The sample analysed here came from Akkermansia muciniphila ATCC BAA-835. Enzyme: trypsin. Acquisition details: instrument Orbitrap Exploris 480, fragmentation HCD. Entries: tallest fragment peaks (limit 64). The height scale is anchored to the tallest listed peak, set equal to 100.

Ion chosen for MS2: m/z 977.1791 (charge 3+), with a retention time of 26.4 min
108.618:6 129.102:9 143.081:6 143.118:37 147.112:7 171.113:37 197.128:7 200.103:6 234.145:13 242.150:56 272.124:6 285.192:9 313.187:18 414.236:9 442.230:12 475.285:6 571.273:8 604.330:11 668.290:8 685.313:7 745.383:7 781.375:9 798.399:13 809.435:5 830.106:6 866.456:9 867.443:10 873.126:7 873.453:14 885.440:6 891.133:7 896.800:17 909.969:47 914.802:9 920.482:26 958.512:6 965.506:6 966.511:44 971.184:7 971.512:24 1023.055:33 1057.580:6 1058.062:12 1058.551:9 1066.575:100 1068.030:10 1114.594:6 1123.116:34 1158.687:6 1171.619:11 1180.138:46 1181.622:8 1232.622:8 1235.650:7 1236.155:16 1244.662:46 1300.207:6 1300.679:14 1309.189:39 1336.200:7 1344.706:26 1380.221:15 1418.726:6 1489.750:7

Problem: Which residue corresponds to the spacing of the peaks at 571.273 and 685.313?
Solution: Between the peaks lies a gap of 114.040, matching asparagine (N), for which the residue mass is 114.043.

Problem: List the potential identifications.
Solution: GLAAEENLSLISNKASVTQQRDEQLSK 0.99

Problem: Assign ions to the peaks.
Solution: y1-H2O (129.102) | internal-AA (143.081) | a2 (143.118) | y1 (147.112) | b2 (171.113) | y2 (234.145) | b3 (242.150) | internal-AAE (272.124) | a4 (285.192) | b4 (313.187) | a5 (414.236) | b5 (442.230) | y4 (475.285) | b6 (571.273) | y5 (604.330) | b7-NH3 (668.290) | b7 (685.313) | y13++ (745.383) | b8-NH3 (781.375) | b8 (798.399) | y14++ (809.435) | y15++ (866.456) | b9 (885.440) | y24+++ (896.800) | y16++ (909.969) | y25+++ (920.482) | y17++ (966.511) | prec-H2O+++ (971.184) | prec-NH3+++ (971.512) | y18++ (1023.055) | y19-H2O++ (1057.580) | y19-NH3++ (1058.062) | y19++ (1066.575) | y20-NH3++ (1114.594) | y20++ (1123.116) | y21-NH3++ (1171.619) | y21++ (1180.138) | b12-NH3 (1181.622) | y10 (1232.622) | y22-H2O++ (1235.650) | y22-NH3++ (1236.155) | y22++ (1244.662) | y23-NH3++ (1300.679) | y23++ (1309.189) | y24-NH3++ (1336.200) | y24++ (1344.706) | y25++ (1380.221) | y12 (1418.726) | y13 (1489.750)